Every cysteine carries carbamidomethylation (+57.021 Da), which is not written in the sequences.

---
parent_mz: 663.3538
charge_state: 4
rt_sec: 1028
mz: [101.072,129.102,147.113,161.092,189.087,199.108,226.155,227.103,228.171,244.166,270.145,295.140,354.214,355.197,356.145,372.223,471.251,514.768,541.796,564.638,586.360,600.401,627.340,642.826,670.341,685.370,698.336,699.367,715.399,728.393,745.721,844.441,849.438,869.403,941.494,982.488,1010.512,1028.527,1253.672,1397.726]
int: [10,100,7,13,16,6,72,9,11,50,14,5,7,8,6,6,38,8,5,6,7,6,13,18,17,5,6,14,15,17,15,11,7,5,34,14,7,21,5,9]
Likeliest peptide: TSVKPSQPKESDIPKSPEETIQPK (0.99)
Chemical formula: C115H192N30O41
Theoretical neutral mass: 2649.3861 Da
Error: -0.0 ppm
Explained intensity: 93%
Bonds covered: 15 of 23
Species: Homo sapiens
Observed mass: 2649.386 Da
Order taken from the database: T1-S2, V3-K4, P5-Q7, P8-K9, S11-D12, P14-K15, T20-I21
Matched peaks: 147.113: y1 +K, 244.166: y2 +P, 372.223: y3 +Q, 586.360: y5 +TI, 715.399: y6 +E, 844.441: y7 +E, 941.494: y8 +P, 471.251: y8++, 1028.527: y9 +S, 514.768: y9++, 1253.672: y11 +PK, 627.340: y11++, 849.438: y15++, 745.721: y20+++, 189.087: b2 +TS, 728.393: b7, 541.796: b10++ +PKE, 642.826: b12++ +SD, 1397.726: b13 +I, 699.367: b13++, 129.102: y1-H2O, 226.155: y2-H2O, 354.214: y3-H2O, 355.197: y3-NH3, 1010.512: y9-H2O, 270.145: b3-H2O, 161.092: a2, 199.108: internal PE-CO, 227.103: internal PE, 228.171: internal VK, 356.145: internal PEE, 670.341: internal PKESDI, 698.336: internal PEETIQ, 101.072: immonium Q

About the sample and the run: Sampled organism(s): Homo sapiens. Conditions of this sample: material: ejaculated spermatozoa. Proteolysis: trypsin. Fragmentation | HCD.